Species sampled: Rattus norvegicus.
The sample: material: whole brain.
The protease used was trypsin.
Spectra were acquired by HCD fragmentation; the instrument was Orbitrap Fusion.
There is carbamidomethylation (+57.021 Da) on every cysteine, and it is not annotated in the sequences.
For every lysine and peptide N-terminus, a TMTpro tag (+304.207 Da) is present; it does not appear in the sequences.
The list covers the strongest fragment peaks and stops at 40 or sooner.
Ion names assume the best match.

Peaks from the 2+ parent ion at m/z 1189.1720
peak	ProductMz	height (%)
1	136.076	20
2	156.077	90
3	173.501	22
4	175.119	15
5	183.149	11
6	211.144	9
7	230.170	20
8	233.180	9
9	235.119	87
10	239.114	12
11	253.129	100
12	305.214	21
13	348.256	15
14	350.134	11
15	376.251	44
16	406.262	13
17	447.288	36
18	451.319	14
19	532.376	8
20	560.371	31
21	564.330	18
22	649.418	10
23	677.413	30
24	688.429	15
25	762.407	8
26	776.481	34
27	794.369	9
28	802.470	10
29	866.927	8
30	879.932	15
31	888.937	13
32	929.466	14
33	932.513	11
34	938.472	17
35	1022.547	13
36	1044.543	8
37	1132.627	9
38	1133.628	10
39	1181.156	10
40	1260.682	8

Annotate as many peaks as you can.
175.12 y1, 305.21 intact tag, 348.26 a1, 376.25 b1, 447.29 b2, 532.38 a3, 560.37 b3, 688.43 b4, 762.41 y8, 802.47 b5, 932.51 y10, 1132.63 y12, 1133.63 y12 13C, 1260.68 y13

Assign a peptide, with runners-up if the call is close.
AALQNTTLQSLGLTGGSATIR
Confidence: almost certain, 99%

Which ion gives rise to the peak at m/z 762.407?
That peak, m/z 762.407, is y8: the last 8 residues (TGGSATIR), charge 1+.

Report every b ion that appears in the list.
b1, b2, b3, b4 and b5.

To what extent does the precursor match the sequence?
By calculation the m/z is 1189.1721, which means an error of -0.1 ppm.